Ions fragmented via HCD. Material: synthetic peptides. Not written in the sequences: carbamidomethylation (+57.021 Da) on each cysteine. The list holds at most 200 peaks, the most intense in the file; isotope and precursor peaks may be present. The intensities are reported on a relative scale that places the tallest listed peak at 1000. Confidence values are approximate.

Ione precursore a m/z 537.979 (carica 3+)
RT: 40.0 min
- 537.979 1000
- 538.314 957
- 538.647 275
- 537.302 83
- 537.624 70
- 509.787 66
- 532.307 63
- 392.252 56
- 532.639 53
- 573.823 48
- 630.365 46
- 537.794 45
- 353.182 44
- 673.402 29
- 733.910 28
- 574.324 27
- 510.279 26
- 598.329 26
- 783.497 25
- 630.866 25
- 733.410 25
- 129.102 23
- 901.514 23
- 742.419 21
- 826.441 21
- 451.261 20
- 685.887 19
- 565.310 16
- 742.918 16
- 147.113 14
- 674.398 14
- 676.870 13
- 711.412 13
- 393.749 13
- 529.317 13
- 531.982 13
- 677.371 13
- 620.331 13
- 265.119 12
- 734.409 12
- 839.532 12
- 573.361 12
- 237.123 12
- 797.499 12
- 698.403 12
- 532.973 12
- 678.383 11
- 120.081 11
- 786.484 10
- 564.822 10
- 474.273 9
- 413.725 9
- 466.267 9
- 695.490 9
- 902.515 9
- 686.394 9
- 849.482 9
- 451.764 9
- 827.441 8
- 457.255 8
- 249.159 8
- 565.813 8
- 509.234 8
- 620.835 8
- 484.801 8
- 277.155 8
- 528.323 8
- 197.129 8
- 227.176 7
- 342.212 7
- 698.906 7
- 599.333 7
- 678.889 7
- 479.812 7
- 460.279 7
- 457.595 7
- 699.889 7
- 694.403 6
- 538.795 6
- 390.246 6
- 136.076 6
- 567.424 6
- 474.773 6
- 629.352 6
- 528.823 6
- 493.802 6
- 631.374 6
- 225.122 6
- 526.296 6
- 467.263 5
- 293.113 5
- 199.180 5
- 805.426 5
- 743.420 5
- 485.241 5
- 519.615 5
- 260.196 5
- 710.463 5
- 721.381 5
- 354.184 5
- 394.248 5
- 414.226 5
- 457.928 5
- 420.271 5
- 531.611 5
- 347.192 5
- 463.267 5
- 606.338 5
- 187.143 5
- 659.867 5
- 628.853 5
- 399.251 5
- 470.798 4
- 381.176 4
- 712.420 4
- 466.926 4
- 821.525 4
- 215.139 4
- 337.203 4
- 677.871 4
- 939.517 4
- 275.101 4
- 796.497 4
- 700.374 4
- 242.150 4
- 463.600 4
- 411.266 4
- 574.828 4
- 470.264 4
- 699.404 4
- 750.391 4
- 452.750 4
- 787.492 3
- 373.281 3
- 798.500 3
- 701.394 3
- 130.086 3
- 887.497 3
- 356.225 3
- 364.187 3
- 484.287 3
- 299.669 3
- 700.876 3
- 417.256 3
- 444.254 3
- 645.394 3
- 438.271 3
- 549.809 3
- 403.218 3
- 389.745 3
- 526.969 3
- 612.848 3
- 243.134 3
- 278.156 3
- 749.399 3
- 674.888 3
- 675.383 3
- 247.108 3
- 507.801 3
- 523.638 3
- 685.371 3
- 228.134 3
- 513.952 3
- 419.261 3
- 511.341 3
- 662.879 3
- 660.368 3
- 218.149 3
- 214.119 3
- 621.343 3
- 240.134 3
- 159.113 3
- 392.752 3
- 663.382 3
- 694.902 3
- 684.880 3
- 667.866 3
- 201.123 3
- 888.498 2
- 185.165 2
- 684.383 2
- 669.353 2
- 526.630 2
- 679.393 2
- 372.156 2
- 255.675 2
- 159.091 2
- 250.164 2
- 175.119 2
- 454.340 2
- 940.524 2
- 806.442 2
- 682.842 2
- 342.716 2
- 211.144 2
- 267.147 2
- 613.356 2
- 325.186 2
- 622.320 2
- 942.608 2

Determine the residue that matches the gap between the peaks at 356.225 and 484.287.
The gap comes to 128.062. The residue that fits is glutamine (Q), residue mass 128.059.

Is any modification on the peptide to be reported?
Nope.

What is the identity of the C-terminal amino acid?
It is lysine (K).

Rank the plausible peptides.
KQVQGGIDIYHLLK - 99%

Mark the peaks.
147.113	y1+
260.196	y2+
373.281	y3+
187.143	y3++
255.675	y4++
673.402	y5+
337.203	y5++
786.484	y6+
393.749	y6++
901.514	y7+
451.261	y7++
507.801	y8++
564.822	y10++
628.853	y11++
678.383	y12++
742.419	y13++
356.225	b3+
484.287	b4+
598.329	b6+
299.669	b6++
711.412	b7+
826.441	b8+
413.725	b8++
939.517	b9+
470.264	b9++
620.331	b11++
676.870	b12++
733.410	b13++
129.102	y1-H2O+
130.086	y1-NH3+
733.910	y13-NH3++
240.134	b2-NH3+
120.081	b2-H2O++
467.263	b4-NH3+
667.866	b12-H2O++
531.982	parent-H2O+++
532.307	parent-NH3+++
537.979	parent+++
228.134	internal GGI
136.076	immonium Y
394.248	y6++ isotope
414.226	b8++ isotope
451.764	y7++ isotope
532.639	parent-NH3+++ isotope
532.973	parent-NH3+++ 2nd isotope
538.314	parent+++ isotope
538.647	parent+++ 2nd isotope
599.333	b6+ isotope
620.835	b11++ isotope
629.352	y11++ isotope
677.371	b12++ isotope
677.871	b12++ 2nd isotope
678.889	y12++ isotope
679.393	y12++ 2nd isotope
712.420	b7+ isotope
734.409	y13-NH3++ isotope
742.918	y13++ isotope
743.420	y13++ 2nd isotope
787.492	y6+ isotope
827.441	b8+ isotope
902.515	y7+ isotope
940.524	b9+ isotope